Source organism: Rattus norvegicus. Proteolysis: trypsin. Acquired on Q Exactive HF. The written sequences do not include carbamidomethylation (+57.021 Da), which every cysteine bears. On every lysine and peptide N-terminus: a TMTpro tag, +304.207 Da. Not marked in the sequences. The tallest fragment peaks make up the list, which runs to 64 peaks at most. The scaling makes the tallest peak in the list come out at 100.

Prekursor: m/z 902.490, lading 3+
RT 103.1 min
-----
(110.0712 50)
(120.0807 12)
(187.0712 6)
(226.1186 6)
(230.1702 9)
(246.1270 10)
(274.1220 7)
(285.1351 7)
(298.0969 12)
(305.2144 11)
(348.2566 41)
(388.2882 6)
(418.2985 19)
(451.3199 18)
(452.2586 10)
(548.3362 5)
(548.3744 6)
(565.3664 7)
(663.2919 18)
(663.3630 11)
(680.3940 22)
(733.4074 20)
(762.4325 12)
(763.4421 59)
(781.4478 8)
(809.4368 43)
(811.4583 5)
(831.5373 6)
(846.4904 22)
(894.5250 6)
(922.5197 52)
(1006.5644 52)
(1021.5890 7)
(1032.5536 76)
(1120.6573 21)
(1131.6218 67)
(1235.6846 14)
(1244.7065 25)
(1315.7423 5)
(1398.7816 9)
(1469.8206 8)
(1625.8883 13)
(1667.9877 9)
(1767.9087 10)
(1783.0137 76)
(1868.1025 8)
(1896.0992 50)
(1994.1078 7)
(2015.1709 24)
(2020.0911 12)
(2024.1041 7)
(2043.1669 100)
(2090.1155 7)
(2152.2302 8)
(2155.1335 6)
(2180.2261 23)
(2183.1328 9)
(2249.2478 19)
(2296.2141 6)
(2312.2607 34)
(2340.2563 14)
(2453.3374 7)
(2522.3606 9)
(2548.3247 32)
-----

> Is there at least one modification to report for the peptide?
Negative.

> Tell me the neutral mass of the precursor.
It is 2704.448 Da, since (m/z − 1.00728) × 3 gives that value.

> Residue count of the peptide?
Residues: 17.

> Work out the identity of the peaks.
y5 663.2919 | b1 +L 418.2985 | b2 +F 565.3664 | b3 +D 680.3940 | b4 +E 809.4368 | b5 +L 922.5197 | b6 +V 1021.5890 | b7 +V 1120.6573 | b8 +D 1235.6846 | b9 +K 1667.9877 | b10 +D 1783.0137 | b11 +L 1896.0992 | b12 +F 2043.1669 | b13 +H 2180.2261 | b14 +C 2340.2563 | b15 +L 2453.3374 | b16-H2O 2522.3606 | a5 894.5250 | a11 1868.1025 | a12 2015.1709 | a13 2152.2302 | a14 2312.2607 | internal-CL-CO 246.1270 | internal-CL 274.1220 | internal-FH 285.1351 | internal-HC 298.0969 | internal-DK 548.3362 | internal-DKD 663.3630 | internal-VDKD 762.4325 | H immonium 110.0712 | F immonium 120.0807 | tag ion 305.2144

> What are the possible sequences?
* LFDELVVDKDLFHCLSF | 0.99

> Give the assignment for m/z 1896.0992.
The peak at m/z 1896.0992 is b11: the first 11 residues (LFDELVVDKDL), charge 1+.

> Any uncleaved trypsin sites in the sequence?
Missed after K9; count 1.

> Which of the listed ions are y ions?
y5.

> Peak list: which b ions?
b1, b2, b3, b4, b5, b6, b7, b8, b9, b10, b11, b12, b13, b14 and b15.